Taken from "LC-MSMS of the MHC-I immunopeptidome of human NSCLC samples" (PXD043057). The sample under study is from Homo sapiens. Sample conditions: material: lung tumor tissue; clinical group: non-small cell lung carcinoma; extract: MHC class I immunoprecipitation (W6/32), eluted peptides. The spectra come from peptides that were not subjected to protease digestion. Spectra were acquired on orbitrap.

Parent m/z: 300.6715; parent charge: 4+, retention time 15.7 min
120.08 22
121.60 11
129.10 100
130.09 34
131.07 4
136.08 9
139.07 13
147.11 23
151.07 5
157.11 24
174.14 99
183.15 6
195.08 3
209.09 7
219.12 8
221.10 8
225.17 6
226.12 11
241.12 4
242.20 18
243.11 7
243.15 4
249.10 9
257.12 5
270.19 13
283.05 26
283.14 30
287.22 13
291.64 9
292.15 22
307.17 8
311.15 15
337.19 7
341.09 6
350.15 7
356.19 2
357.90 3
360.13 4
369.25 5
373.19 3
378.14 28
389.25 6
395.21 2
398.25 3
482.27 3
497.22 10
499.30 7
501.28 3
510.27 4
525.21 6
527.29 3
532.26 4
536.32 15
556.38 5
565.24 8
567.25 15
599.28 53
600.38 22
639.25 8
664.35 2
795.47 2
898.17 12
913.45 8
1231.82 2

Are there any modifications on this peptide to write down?
The answer is no.

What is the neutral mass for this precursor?
The m/z less the proton mass (1.00728), all multiplied by 4, is 1198.657 Da.

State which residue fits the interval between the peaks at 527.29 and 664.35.
Observed 137.06, residue mass 137.06, matched to histidine (H).

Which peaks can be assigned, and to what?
[(147.11, "y1"), (389.25, "y3"), (536.32, "y4"), (337.19, "y5++"), (270.19, "b2"), (398.25, "b3"), (527.29, "b4"), (664.35, "b5"), (129.10, "y1-H2O"), (130.09, "y1-NH3"), (913.45, "y7-NH3"), (510.27, "b4-NH3"), (242.20, "a2"), (499.30, "a4"), (120.08, "immonium F")]

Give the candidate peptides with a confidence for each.
RIQEHFNKK
Probability: 99%

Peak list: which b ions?
b2, b3, b4 and b5.

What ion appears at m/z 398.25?
For m/z 398.25, the assignment is b3: the first 3 residues (RIQ), charge 1+.